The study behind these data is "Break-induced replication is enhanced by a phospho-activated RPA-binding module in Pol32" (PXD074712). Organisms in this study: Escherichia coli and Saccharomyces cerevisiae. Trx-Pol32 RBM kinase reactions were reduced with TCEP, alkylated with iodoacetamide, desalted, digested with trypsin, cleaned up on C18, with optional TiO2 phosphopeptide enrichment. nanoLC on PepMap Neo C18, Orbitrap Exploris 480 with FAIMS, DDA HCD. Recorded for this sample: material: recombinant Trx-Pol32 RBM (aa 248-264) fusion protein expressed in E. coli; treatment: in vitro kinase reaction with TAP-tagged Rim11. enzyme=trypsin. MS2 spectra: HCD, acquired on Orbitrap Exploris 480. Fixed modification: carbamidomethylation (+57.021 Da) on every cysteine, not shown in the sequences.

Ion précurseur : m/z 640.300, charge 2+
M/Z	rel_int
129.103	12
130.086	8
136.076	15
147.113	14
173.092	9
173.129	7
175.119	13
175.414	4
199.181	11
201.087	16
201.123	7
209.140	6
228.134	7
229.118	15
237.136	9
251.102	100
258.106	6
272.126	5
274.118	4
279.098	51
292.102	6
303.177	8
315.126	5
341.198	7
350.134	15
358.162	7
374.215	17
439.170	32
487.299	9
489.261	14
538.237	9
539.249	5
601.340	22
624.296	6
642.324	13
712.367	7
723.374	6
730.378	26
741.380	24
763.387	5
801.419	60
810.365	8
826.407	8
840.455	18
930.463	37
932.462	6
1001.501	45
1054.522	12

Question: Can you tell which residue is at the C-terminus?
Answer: Arginine, i.e. R.

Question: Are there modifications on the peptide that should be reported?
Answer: None to report.

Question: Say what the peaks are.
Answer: 175.119 -> y1 +R | 303.177 -> y2 +Q | 374.215 -> y3 +A | 487.299 -> y4 +L | 601.340 -> y5 +N | 730.378 -> y6 +E | 801.419 -> y7 +A | 930.463 -> y8 +E | 1001.501 -> y9 +A | 279.098 -> b2 +DY | 350.134 -> b3 +A | 712.367 -> y6-H2O | 251.102 -> a2 | 173.092 -> int. AE-CO | 201.087 -> int. AE | 228.134 -> int. NL | 272.126 -> int. AEA | 136.076 -> Imm-Y

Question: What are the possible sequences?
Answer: DYAEAENLAQR
Posterior probability: 99%
Next best: nothing close

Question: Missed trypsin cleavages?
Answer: No missed cleavages.

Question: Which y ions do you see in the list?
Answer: y1, y2, y3, y4, y5, y6, y7, y8 and y9.